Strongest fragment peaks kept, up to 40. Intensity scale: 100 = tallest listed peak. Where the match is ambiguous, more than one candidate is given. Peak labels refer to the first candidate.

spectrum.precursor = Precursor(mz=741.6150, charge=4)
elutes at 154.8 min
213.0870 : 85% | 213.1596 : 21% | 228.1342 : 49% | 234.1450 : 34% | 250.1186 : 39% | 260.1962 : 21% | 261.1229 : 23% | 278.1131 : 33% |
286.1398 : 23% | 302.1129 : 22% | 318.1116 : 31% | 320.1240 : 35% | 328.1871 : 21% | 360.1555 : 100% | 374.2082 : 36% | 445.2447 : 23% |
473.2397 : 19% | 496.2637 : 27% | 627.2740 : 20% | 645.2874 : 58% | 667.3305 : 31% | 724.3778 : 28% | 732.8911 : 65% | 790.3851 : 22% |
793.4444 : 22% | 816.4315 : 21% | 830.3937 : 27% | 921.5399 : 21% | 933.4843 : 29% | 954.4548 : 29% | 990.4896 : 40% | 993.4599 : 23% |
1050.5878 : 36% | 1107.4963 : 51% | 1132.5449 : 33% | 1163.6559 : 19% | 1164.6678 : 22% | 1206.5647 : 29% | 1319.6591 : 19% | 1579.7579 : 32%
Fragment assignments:
228.1342  b2
234.1450  y2
724.3778  y13 2+
954.4548  y17 2+
1132.5449  y21 2+
Ranking: {"NLPDFLGDLASEEDSIEKDKEEAAISK": "60%"}
Measured neutral mass: 2962.431 Da

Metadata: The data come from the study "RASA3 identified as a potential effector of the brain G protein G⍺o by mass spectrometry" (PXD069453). The sample under study is from Mus musculus. The sample: material: whole brain lysate immunoprecipitate; treatment: anti-Gαo IP, GDP; dose: 100 µM nucleotide; extract: gel plug in-gel tryptic digest. Proteolytic enzyme: trypsin. Recorded on Q Exactive Plus.